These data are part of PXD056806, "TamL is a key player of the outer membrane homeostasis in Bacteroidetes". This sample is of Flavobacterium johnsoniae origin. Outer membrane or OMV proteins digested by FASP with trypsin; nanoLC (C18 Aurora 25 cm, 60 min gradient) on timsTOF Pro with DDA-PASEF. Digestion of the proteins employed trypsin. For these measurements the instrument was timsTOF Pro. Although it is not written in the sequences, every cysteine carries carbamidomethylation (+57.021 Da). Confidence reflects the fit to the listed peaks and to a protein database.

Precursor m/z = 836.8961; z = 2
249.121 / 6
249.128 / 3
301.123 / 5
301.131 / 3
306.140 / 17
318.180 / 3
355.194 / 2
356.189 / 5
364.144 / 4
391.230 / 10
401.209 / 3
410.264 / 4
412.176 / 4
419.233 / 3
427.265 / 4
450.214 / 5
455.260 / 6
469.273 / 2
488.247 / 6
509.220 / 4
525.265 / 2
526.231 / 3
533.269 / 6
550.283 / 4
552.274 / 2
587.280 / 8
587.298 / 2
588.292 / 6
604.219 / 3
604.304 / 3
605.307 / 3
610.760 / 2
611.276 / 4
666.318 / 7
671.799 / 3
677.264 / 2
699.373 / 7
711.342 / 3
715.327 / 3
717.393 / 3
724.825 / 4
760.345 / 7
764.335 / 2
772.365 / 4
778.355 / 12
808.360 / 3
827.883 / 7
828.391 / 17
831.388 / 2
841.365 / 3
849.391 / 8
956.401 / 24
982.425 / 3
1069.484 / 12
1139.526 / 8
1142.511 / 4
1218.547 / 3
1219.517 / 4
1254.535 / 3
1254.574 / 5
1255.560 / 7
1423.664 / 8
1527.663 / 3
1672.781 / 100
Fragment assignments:
y5 611.276
y7 841.365
y8 956.401
y9 1069.484
y11 1254.574
b2 249.121
b3 306.140
b4 419.233
b5 533.269
b6 604.304
b7 717.393
y7-18^2+ 412.176
y9-18^2+ 526.231
b6-17 587.280
b7-18 699.373
a4 391.230
precursor-18^2+ 827.883
precursor-17^2+ 828.391
precursor 1672.781
int. FGI 318.180
int. GINA 356.189
Call: TFGINALDETSGYQ(+0.98)R, good
Precursor error: +2.2 ppm
Intensity explained: 58%
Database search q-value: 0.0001
Source protein: SusC-like TonB-dependent receptor (Fjoh_0403, A5FMY7)
Residues: 542-556
Taxon: Flavobacterium johnsoniae
Residues whose order the peaks leave open: T1-F2, E9-T10, S11-R15